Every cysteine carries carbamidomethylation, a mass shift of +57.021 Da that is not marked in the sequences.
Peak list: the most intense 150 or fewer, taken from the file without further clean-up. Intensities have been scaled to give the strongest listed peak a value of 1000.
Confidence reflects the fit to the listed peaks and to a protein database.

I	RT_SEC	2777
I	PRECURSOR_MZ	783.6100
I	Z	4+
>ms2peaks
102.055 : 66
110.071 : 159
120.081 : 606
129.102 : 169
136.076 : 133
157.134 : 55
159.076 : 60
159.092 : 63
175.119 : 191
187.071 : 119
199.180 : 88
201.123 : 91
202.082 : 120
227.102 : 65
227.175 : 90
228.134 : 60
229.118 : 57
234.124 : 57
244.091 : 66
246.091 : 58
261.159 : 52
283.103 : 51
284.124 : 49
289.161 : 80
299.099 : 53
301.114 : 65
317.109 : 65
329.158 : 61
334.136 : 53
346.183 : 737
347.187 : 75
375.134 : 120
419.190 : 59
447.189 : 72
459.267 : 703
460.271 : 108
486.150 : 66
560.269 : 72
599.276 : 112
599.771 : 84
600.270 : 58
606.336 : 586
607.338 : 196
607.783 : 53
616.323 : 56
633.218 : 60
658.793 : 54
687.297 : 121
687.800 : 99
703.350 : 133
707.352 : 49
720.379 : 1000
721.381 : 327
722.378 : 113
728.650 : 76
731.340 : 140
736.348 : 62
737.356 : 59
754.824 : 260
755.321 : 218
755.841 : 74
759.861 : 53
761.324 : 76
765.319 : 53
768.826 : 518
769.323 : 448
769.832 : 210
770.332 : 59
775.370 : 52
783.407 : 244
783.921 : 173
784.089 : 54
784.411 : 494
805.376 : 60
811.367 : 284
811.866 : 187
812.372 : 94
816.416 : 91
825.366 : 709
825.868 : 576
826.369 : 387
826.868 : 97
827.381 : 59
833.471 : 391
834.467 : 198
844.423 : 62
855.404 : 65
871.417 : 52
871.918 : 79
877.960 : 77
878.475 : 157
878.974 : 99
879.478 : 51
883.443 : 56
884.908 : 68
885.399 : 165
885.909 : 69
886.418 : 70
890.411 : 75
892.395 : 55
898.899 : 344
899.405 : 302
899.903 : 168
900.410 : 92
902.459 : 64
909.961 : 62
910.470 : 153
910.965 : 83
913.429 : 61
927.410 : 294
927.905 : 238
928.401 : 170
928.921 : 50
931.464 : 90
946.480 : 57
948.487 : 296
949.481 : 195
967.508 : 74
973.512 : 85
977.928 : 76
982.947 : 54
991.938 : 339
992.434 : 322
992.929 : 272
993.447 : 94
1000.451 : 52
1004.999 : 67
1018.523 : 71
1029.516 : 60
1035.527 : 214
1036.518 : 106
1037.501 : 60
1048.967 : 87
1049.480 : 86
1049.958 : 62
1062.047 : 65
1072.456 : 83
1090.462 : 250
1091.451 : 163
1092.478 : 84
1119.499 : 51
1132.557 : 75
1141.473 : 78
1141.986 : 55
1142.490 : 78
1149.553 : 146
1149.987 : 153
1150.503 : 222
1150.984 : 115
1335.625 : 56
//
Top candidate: MGGEKFDSTHPEGYLFGENSDLNFLGNR
Match confidence: 0.99
Could also be: none close
Chemical formula: C137H199N37O46S
Theoretical neutral mass: 3130.4091 Da
Intensity explained: 66%
Bond coverage: 20 of 27
Order not fixed by the main ion series: M1-G3, K5-D7, S8-H10, P11-E12
Identified fragments: 102.055 is imm. E; 110.071 is imm. H; 120.081 is imm. F; 136.076 is imm. Y; 159.076 is int. GE-CO; 175.119 is y1; 187.071 is int. GE; 201.123 is int. DL-CO; 202.082 is int. NS; 227.102 is int. PE; 228.134 is int. LN; 229.118 is int. DL; 244.091 is int. EN; 246.091 is b3; 261.159 is int. LF; 283.103 is int. GEN-H2O; 284.124 is int. PEG; 289.161 is y2; 299.099 is int. NSD-H2O; 301.114 is int. GEN; 317.109 is int. NSD; 329.158 is y3-NH3; 346.183 is y3; 347.187 is y3 M+1; 375.134 is b4; 447.189 is int. PEGY; 459.267 is y4; 460.271 is y4 M+1; 560.269 is int. PEGYL; 606.336 is y5; 607.338 is y5 M+1; 658.793 is b12^2+; 687.297 is b13^2+; 687.800 is b13^2+ M+1; 703.350 is y6-NH3; 720.379 is y6; 721.381 is y6 M+1; 722.378 is y6 M+2; 728.650 is b20^3+; 765.319 is b7; 768.826 is b14^2+; 769.323 is b14^2+ M+1; 825.366 is b15^2+; 825.868 is b15^2+ M+1; 826.369 is b15^2+ M+2; 826.868 is b15^2+ M+3; 833.471 is y7; 834.467 is y7 M+1; 871.417 is y15-NH3^2+; 871.918 is y15-NH3^2+ M+1; 898.899 is b16^2+; 899.405 is b16^2+ M+1; 899.903 is b16^2+ M+2; 900.410 is b16^2+ M+3; 927.410 is b17^2+; 927.905 is b17^2+ M+1; 928.401 is b17^2+ M+2; 931.464 is y8-NH3; 948.487 is y8; 991.938 is b18^2+; 992.434 is b18^2+ M+1; 992.929 is b18^2+ M+2; 1035.527 is y9; 1048.967 is b19^2+; 1072.456 is b10-H2O; 1090.462 is b10; 1092.478 is b20^2+; 1132.557 is y10-NH3; 1141.473 is b21-NH3^2+; 1149.553 is y10; 1149.987 is b21^2+; 1335.625 is y12

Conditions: Sample details: run type: standard. Frag. method: HCD. No biological sample was used; the peptides were synthesised.